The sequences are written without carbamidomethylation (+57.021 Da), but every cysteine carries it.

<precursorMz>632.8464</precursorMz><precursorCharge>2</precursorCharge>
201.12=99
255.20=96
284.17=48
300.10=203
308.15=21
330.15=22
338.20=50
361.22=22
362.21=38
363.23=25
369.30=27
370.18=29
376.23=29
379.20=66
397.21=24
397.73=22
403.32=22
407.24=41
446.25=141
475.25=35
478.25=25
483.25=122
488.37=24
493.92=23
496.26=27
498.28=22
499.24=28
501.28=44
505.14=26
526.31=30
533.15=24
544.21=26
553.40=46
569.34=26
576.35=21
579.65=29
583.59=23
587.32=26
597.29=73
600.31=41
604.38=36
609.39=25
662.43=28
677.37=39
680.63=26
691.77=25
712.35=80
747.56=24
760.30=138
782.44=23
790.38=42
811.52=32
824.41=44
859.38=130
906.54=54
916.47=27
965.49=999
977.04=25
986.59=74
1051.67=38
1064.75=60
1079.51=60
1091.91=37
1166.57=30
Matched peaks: b2 (201.12) | b3 (300.10) | y3 (363.23) | a4 (369.30) | b4-H2O (379.20) | b4 (397.21) | y9++ (483.25) | y4 (526.31) | b6 (553.40) | y6 (712.35) | y7 (811.52) | y9 (965.49)
Peptide: SLVPGVSVYSEK
Chance of being right: 99%
Other possibilities: none close
Mods: none; Error: +5.7 ppm; Explained intensity: 45%; Backbone bonds with an ion: 7 of 11

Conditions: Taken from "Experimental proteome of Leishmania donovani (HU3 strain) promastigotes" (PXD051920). Sample species: Leishmania donovani. Deep proteome profiling of Leishmania donovani HU3 promastigotes used for proteogenomic re-annotation of the genome, including new protein-coding genes, N-terminal extensions and post-translational modifications. A single cultured sample was digested by different procedures (S-Trap or in-gel, trypsin or chymotrypsin) and analysed by LC-MS/MS; there are no experimental groups. Experimental condition: strain: HU3; material: promastigote cells; time: mid-logarithmic growth phase; medium: RPMI with 10% fetal bovine serum and hemin. The protease used was trypsin. Data were collected on LTQ Orbitrap Velos. The fragment scans are low resolution (about ±0.5 m/z).